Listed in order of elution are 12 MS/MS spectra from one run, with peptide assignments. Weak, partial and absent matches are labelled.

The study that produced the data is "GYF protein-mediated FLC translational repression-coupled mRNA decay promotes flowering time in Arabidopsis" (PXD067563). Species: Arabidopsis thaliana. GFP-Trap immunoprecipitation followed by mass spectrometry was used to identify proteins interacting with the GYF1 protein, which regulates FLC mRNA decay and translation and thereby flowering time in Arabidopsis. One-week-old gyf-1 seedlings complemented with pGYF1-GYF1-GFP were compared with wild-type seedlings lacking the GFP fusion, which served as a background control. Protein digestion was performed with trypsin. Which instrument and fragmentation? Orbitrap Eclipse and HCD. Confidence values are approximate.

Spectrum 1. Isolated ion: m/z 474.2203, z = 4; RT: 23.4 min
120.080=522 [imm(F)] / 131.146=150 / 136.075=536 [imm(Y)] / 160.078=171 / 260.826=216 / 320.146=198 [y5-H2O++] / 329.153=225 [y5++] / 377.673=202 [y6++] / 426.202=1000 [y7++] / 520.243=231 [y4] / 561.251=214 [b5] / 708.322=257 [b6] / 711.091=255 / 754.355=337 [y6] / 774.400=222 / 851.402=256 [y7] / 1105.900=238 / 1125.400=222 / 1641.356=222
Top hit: KSESEFYATPPHTEDR (fairly high, 90%)

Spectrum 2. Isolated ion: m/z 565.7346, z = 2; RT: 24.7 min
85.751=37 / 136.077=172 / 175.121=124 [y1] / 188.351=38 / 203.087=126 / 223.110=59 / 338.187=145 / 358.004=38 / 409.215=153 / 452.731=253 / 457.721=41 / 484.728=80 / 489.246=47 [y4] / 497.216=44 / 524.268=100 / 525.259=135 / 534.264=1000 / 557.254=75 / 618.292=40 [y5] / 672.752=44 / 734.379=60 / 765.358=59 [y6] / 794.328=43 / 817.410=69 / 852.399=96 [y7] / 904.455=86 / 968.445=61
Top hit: M(ox)MSFEAQDR (low, 55%); alternatively MM(ox)SFEAQDR (very low, 35%)

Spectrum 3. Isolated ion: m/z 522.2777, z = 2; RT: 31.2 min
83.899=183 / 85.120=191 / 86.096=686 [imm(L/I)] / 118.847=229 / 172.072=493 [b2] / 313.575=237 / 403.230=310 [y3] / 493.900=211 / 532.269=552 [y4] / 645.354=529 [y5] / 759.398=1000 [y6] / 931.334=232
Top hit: GNINIEEVR (high, 99%)

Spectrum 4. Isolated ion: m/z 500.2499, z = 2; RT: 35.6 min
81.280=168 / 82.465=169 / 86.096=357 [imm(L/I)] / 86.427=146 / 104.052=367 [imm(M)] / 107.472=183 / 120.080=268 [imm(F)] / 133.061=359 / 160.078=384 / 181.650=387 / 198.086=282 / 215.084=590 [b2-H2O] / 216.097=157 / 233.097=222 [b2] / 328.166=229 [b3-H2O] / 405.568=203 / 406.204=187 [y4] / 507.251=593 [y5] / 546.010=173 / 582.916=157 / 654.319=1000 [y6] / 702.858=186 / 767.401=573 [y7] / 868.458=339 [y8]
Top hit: MTLFTGSSR (high, 99%)

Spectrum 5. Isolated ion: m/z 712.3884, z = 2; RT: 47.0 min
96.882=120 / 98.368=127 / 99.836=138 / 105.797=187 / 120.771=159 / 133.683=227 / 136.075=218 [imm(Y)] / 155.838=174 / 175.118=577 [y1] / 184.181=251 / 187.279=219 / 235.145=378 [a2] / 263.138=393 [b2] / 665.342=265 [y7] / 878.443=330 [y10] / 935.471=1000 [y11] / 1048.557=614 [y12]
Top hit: YVIIGGGVAGGYAAR (fairly high, 90%)

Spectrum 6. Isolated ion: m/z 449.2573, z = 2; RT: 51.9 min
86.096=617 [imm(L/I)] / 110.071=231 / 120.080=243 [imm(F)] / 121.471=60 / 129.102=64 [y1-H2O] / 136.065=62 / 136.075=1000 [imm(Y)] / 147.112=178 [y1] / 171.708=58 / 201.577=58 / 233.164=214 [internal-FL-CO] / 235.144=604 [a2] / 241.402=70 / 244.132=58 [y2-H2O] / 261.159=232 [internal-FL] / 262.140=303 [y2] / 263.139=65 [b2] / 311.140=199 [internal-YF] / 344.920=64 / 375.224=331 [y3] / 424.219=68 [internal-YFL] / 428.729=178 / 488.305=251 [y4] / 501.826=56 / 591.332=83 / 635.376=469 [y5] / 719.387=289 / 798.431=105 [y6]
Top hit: VYFLLDK (high, 99%)

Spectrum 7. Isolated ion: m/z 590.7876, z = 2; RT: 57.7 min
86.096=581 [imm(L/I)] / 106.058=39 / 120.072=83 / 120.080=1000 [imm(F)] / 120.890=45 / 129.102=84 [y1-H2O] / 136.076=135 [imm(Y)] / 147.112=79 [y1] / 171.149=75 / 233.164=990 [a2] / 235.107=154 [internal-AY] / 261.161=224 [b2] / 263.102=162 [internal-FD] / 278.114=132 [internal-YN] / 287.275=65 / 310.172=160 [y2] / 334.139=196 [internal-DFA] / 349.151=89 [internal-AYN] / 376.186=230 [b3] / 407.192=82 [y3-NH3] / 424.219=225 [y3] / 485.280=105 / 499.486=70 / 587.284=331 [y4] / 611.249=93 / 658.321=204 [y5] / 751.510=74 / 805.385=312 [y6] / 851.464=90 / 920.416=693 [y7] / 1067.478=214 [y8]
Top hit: LFDFAYNYK (high, 99%)

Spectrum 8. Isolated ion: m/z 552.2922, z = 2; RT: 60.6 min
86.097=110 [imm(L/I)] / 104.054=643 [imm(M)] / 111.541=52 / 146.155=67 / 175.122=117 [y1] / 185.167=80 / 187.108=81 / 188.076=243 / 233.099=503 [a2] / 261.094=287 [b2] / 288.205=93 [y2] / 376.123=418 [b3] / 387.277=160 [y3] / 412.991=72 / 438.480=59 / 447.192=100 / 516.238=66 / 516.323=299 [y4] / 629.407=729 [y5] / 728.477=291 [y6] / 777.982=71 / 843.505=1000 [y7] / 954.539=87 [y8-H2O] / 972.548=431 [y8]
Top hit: MEDVLEVLR (high, 99%)

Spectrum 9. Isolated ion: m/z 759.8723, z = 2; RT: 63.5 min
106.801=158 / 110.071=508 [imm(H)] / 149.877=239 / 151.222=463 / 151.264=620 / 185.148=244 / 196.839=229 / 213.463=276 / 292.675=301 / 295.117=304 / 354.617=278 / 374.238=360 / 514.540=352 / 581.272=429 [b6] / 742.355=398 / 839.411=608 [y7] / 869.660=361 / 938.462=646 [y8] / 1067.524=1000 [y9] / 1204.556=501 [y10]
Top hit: GGSLHEVFSELMGR (fairly high, 90%)

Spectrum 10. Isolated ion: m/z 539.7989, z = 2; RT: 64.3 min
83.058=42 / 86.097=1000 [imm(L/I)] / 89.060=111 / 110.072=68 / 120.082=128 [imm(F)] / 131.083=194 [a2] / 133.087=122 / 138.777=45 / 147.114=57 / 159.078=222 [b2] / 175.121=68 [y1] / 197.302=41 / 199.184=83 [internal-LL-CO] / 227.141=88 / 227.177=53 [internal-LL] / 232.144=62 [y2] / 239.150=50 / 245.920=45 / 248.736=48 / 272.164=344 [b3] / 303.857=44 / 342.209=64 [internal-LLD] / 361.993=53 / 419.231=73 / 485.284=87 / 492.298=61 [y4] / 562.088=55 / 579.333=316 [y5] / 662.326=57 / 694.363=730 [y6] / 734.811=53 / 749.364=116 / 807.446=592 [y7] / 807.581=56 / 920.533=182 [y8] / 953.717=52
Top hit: SALLDSFLGR (high, 99%)

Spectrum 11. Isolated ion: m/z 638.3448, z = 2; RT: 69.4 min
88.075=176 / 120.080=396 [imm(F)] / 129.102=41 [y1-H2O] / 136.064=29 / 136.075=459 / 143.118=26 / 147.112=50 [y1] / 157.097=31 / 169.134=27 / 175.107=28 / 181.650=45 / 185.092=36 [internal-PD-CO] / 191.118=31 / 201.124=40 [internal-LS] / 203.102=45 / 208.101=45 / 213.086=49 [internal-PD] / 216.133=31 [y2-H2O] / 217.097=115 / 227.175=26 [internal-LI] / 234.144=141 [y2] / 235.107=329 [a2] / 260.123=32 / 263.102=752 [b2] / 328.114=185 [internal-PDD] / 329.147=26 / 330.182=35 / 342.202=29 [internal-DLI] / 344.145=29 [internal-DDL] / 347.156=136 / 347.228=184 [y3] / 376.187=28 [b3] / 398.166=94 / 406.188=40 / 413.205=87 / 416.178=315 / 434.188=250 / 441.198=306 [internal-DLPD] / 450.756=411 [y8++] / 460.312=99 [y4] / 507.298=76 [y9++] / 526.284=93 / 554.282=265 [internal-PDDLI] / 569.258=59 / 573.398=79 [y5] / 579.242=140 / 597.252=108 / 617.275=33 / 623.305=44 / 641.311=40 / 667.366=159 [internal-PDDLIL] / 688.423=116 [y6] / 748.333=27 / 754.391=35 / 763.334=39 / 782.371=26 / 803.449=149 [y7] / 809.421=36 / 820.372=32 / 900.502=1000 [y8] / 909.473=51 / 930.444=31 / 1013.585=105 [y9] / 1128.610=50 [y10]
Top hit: FDLPDDLILSK (high, 99%)

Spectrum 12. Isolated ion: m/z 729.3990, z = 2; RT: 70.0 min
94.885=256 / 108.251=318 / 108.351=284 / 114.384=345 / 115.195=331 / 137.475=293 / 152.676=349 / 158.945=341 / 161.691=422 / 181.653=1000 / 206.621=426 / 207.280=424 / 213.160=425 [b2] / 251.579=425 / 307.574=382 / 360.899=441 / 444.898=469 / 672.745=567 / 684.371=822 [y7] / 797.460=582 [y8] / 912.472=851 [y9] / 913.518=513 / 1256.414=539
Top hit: IVFWDLGGQPGLR (fairly high, 90%)